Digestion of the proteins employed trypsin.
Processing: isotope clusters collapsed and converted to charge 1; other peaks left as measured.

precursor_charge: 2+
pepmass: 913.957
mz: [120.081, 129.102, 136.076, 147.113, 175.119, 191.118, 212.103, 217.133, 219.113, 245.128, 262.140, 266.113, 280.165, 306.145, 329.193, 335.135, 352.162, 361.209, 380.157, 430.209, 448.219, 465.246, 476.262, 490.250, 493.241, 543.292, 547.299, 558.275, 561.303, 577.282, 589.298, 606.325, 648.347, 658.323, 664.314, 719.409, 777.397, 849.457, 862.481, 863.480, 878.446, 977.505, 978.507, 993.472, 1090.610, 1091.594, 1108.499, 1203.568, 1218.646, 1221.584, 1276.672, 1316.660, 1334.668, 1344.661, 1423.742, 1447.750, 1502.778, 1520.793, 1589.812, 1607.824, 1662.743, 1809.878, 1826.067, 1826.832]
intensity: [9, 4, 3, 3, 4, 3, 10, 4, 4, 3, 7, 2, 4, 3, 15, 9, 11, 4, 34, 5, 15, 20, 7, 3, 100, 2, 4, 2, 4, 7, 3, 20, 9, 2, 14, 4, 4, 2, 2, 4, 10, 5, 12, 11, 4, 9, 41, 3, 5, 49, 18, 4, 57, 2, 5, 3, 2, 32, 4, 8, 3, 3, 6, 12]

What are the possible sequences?
(pyro)-QGPNILLDDTLSSEVDK - 0.99

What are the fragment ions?
129.102: y1-18, 147.113: y1, 212.103: int(PN), 262.140: y2, 266.113: b3, 352.162: a4, 361.209: y3, 380.157: b4, 465.246: a5, 490.250: y4, 493.241: b5, 577.282: y5, 589.298: b6-17, 606.325: b6, 664.314: y6, 719.409: b7, 777.397: y7, 878.446: y8, 993.472: y9, 1108.499: y10, 1203.568: y11-18, 1221.584: y11, 1316.660: y12-18, 1334.668: y12, 1447.750: y13

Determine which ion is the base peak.
At m/z 493.241: b5, corresponding to the first 5 residues (QGPNI), charge 1+.

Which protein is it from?
SNU114 homolog (LOC104242211, A0A1U7Y0V7, Nicotiana sylvestris), residues 754 to 770 (not unique: other genes encoding it, 1).